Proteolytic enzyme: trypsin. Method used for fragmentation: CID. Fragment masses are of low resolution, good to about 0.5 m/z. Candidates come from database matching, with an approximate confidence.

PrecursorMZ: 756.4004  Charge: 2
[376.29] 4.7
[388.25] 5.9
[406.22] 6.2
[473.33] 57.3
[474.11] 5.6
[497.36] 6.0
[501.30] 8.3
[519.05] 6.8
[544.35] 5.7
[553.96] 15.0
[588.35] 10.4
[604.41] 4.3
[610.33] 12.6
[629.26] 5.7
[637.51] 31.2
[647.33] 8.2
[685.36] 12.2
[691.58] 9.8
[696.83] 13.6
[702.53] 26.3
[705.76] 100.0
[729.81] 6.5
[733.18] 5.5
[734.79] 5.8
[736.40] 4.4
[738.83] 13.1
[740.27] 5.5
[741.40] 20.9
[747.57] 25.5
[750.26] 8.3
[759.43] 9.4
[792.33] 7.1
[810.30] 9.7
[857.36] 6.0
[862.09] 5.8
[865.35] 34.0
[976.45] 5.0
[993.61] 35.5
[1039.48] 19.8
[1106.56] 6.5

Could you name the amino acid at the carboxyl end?
Lysine (K)

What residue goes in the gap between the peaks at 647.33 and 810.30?
That is a gap of 162.97, so it matches tyrosine (Y) (residue mass 163.06).

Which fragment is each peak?
y1 +K(tmt) 376.29
y2 +P 473.33
y3 +D 588.35
y4 +N 702.53
y5 +Y 865.35
y6 +Q 993.61
y6 2+ 497.36
y7 +L 1106.56
y7 2+ 553.96
y8 2+ +L 610.33
b3 +EYL 406.22
b5 +LQ 647.33
b6 +Y 810.30
b8 +ND 1039.48
y4-NH3 685.36
y6-NH3 976.45
b3-H2O 388.25
b4-H2O 501.30
b5-H2O 629.26
b6-H2O 792.33
p-H2O 2+ 747.57

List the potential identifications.
EYLLQYNDPK(tmt) (very strong, 99%)

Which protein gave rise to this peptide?
NADH dehydrogenase [ubiquinone] 1 beta subcomplex subunit 4 (Ndufb4, Q9CQC7), residues 46 to 55.

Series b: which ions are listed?
b3, b5, b6 and b8.